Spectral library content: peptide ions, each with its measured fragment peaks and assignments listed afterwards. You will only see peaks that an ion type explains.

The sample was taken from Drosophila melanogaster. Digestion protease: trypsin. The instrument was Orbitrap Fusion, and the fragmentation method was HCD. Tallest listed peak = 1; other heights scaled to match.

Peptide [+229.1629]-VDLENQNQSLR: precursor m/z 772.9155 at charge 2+
158.0926;0.10 y1-NH3 | 173.1286;0.06 internal SL-CO | 175.1191;0.47 y1 | 201.1235;0.06 internal SL | 230.1702;0.94 cleaved tag | 243.1088;0.12 internal NQ | 271.1765;0.09 y2-NH3 | 288.2030;0.08 y2 |
301.2437;0.37 a1 | 329.2386;0.32 b1 | 358.2085;0.06 y3-NH3 | 375.2350;0.10 y3 | 444.2656;1.00 b2 | 486.2673;0.04 y4-NH3 | 503.2940;0.08 y4 | 529.3550;0.06 a3 |
557.3500;0.33 b3 | 600.3104;0.10 y5-NH3 | 617.3370;0.10 y5 | 658.3980;0.11 a4 | 686.3929;0.51 b4 | 745.3961;0.10 y6 | 763.9107;0.13 precursor-H2O++ | 764.4052;0.25 precursor-NH3++ |
800.4360;0.29 b5 | 842.4118;0.10 y7-NH3 | 859.4391;0.37 y7 | 900.5003;0.08 a6 | 928.4951;0.23 b6 | 988.4819;0.18 y8 | 1014.5432;0.04 a7 | 1025.5115;0.04 b7-NH3 |
1042.5381;0.17 b7 | 1084.5420;0.04 y9-NH3 | 1101.5657;0.71 y9 | 1170.5967;0.08 b8 | 1199.5679;0.07 y10-NH3 | 1216.5925;0.43 y10 | 1240.6111;0.03 b9-NH3 | 1257.6292;0.05 b9
Assignment confidence: confident, 99%